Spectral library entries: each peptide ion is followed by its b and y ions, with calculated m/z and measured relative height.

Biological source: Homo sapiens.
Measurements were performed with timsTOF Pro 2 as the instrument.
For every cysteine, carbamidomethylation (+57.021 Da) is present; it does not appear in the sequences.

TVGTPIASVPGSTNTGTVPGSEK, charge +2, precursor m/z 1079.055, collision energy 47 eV
BEGIN PEAKS
363.187 (76.1) y3
517.262 (100.0) y5
569.329 (56.8) b6
640.366 (61.4) b7
727.398 (100.0) b8
826.467 (46.6) b9
980.541 (38.6) b11
989.490 (54.5) y10
1331.644 (83.0) y14
1588.781 (10.2) y17
1640.849 (60.2) b18
END PEAKS

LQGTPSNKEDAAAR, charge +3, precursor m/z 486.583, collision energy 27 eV
BEGIN PEAKS
246.156 (60.3) y2
388.230 (37.6) y4
437.723 (39.2) y8++
481.239 (40.2) y9++
529.765 (73.5) y10++
584.304 (6.9) b6
608.799 (62.5) y12++
632.300 (30.2) y6
642.315 (29.1) b13++
672.829 (100.0) y13++
760.395 (46.6) y7
874.438 (43.9) y8
961.470 (21.7) y9
1058.522 (23.3) y10
1070.511 (4.8) b10
END PEAKS

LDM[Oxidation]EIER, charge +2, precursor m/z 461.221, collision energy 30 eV
BEGIN PEAKS
229.118 (29.4) b2
304.162 (35.5) y2
376.154 (26.9) b3
417.246 (40.1) y3
505.196 (23.7) b4
546.288 (56.6) y4
693.324 (98.2) y5
808.351 (100.0) y6
END PEAKS

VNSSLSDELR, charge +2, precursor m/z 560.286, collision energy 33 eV
BEGIN PEAKS
619.305 (56.9) y5
732.389 (100.0) y6
819.421 (40.5) y7
906.453 (83.6) y8
1020.496 (39.6) y9
END PEAKS

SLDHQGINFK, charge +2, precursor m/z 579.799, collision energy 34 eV
BEGIN PEAKS
294.181 (42.8) y2
408.224 (31.1) y3
453.209 (100.0) b4
521.308 (24.8) y4
578.330 (39.7) y5
581.268 (56.5) b5
638.289 (31.1) b6
706.388 (62.1) y6
751.373 (5.6) b7
843.447 (50.9) y7
865.416 (42.2) b8
958.474 (38.5) y8
1012.485 (46.6) b9
END PEAKS

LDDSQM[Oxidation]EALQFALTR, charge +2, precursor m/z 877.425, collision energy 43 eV
BEGIN PEAKS
276.167 (41.7) y2
344.145 (29.6) b3
389.251 (100.0) y3
431.177 (71.3) b4
460.288 (70.5) y4
559.236 (34.8) b5
607.356 (40.9) y5
706.271 (19.1) b6
735.415 (66.9) y6
835.314 (66.1) b7
848.499 (59.1) y7
906.351 (73.0) b8
919.536 (59.1) y8
1019.435 (42.6) b9
1048.579 (34.8) y9
1147.494 (48.7) b10
1195.614 (46.9) y10
1294.562 (42.6) b11
1323.673 (29.6) y11
1410.705 (39.1) y12
END PEAKS

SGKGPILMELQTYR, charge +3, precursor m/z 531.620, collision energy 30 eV
BEGIN PEAKS
273.156 (44.0) b3
392.723 (56.5) b8++
427.230 (33.8) b5
439.230 (34.3) y3
457.244 (34.3) b9++
540.314 (38.0) b6
567.289 (100.0) y4
653.398 (56.9) b7
680.373 (84.7) y5
784.439 (32.9) b8
809.415 (42.6) y6
913.481 (85.2) b9
940.456 (50.9) y7
1026.565 (25.9) b10
1053.540 (32.4) y8
END PEAKS

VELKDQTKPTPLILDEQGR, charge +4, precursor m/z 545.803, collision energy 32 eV
BEGIN PEAKS
360.199 (44.7) y3
489.242 (100.0) y4
520.293 (76.7) b9++
585.324 (46.6) b5
604.269 (52.4) y5
619.343 (86.4) b11++
675.885 (71.8) b12++
713.383 (55.3) b6
717.353 (78.7) y6
814.430 (74.8) b7
830.437 (32.0) y7
942.525 (62.2) b8
943.521 (32.0) y8
1040.573 (84.5) y9
1141.621 (26.2) y10
END PEAKS